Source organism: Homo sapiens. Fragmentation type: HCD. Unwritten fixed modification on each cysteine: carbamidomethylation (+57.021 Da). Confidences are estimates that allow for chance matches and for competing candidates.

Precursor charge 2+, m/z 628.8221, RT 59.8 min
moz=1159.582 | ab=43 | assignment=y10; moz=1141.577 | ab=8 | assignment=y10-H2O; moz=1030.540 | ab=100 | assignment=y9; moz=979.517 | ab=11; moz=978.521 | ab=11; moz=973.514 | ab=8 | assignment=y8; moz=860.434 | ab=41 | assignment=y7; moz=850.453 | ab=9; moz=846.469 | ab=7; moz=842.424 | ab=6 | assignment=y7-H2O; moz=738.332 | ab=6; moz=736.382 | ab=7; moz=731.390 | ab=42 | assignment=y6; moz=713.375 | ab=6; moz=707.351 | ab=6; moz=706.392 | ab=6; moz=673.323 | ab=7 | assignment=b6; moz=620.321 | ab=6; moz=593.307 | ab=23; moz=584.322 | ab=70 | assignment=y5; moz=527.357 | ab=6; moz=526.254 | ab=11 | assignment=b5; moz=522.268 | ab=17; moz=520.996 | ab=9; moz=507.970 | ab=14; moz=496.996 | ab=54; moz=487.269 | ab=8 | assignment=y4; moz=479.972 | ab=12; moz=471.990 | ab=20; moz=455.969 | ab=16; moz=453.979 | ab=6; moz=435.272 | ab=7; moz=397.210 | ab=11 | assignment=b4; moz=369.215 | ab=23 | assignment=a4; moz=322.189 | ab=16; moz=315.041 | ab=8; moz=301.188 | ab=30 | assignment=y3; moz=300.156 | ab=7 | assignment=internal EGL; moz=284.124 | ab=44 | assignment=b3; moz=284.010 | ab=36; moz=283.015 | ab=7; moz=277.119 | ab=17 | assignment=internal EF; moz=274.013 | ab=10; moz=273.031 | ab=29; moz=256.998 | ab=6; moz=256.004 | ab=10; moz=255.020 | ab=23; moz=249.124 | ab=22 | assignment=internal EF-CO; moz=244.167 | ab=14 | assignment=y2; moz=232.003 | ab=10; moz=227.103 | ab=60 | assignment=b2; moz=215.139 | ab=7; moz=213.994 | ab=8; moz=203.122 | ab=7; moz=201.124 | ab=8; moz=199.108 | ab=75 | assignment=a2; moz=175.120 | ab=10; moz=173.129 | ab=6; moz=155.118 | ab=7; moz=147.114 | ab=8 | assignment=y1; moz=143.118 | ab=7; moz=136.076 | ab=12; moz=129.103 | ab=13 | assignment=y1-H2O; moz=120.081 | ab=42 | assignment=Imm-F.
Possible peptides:
1. PEGLEFPWGPK | near certain
Modified residues: none; Calculated monoisotopic mass: 1255.6237 Da; Precursor error: +4.7 ppm; Intensity explained: 60%; From protein: Nucleoredoxin (NXN, Q6DKJ4); Residues: 158-168; Neutral mass: 1255.630 Da